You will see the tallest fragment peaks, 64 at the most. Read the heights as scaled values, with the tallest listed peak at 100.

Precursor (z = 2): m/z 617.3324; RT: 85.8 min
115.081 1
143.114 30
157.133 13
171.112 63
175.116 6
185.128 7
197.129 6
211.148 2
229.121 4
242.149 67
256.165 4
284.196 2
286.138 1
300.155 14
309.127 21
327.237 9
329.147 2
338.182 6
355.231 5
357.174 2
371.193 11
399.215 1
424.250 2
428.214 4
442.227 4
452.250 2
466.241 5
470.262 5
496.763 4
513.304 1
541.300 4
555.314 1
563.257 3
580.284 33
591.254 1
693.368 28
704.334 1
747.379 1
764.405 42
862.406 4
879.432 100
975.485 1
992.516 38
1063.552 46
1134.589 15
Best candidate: VAALN[Deamidated]AINQYR
Probability: 0.99
Alternative assignments: none
Molecular formula: C54H88N16O17 | Calculated monoisotopic mass: 1232.6513 Da | Mass error: -0.9 ppm | Cleavages seen: 10 of 10 | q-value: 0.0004 | Precursor neutral mass: 1232.650 Da
Peak labels: 175.116: y1, 338.182: y2, 466.241: y3, 580.284: y4, 693.368: y5, 764.405: y6, 879.432: y7, 992.516: y8, 496.763: y8²⁺, 1063.552: y9, 1134.589: y10, 171.112: b2, 242.149: b3, 355.231: b4, 470.262: b5, 541.300: b6, 563.257: y4-NH3, 747.379: y6-NH3, 862.406: y7-NH3, 975.485: y8-NH3, 452.250: b5-H2O, 327.237: a4, 513.304: a6, 157.133: internal AL-CO, 185.128: internal AL, 256.165: internal AAL, 300.155: internal ALN[Deamidated], 371.193: internal AALN[Deamidated]

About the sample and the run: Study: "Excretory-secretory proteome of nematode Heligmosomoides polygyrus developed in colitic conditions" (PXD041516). Taxon: Heligmosomoides polygyrus bakeri. Experimental condition: material: excretory-secretory products; time: L4 stage (6 days post infection). Proteins were digested with trypsin. The measurements were made on LTQ Orbitrap Elite.